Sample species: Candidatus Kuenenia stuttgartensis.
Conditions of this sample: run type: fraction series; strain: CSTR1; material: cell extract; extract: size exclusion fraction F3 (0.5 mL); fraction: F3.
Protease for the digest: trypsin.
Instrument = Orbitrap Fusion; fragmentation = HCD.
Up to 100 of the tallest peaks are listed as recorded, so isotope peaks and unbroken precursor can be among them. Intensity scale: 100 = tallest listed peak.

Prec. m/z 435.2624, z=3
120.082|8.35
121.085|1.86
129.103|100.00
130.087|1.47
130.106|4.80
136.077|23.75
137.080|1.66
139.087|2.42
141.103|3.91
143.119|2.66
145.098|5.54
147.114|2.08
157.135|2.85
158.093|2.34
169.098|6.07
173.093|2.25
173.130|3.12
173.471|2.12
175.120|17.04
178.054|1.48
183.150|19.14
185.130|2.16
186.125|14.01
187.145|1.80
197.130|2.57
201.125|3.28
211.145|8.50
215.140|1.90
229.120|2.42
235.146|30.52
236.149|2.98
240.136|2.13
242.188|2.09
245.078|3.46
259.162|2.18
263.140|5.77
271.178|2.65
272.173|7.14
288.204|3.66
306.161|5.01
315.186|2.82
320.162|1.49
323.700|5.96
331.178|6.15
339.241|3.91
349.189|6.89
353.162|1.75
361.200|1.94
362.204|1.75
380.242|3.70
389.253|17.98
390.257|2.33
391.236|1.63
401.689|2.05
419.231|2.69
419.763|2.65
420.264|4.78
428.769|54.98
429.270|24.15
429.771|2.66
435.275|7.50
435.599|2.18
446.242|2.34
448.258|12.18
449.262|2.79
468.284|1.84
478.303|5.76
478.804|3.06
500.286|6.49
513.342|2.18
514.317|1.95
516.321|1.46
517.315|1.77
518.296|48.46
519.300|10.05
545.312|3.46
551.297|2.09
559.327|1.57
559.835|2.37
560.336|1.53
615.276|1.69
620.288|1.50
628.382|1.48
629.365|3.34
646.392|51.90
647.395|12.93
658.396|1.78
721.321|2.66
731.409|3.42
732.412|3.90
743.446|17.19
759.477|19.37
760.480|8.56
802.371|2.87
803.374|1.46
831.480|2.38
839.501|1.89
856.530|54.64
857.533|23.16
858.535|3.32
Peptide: GKYVPLKETIR 0.99
Mods: none; Calculated mass: 1302.7660 Da; Backbone bonds with an ion: 9 of 10; Protein's organism: Kuenenia stuttgartiensis; Measured neutral mass: 1302.765 Da
Labelled peaks:
imm. Y	136.077
imm. Y isotope	137.080
y1-NH3	158.093
b2-NH3	169.098
y1	175.120
int. PL-CO	183.150
b2	186.125
int. TI-CO	187.145
int. VP	197.130
int. PL	211.145
int. TI	215.140
int. YV-CO	235.146
int. YV-CO isotope	236.149
int. LK	242.188
int. YV	263.140
y2-NH3	271.178
y2	288.204
y5-NH3^2	315.186
y5^2	323.700
b3-H2O	331.178
int. PLK	339.241
b3	349.189
y6^2	380.242
y3	389.253
y3 isotope	390.257
int. KYV	391.236
y7-H2O^2	419.763
a4	420.264
y7^2	428.769
y7^2 isotope	429.270
y7^2 2nd isotope	429.771
b4	448.258
b4 isotope	449.262
int. PLKE	468.284
y8^2	478.303
y8^2 isotope	478.804
y4-H2O	500.286
a5	517.315
y4	518.296
y4 isotope	519.300
b5	545.312
y9^2	559.835
y9^2 isotope	560.336
y5-H2O	628.382
y5-NH3	629.365
y5	646.392
y5 isotope	647.395
b6	658.396
y6	759.477
y6 isotope	760.480
y7-NH3	839.501
y7	856.530
y7 isotope	857.533
y7 2nd isotope	858.535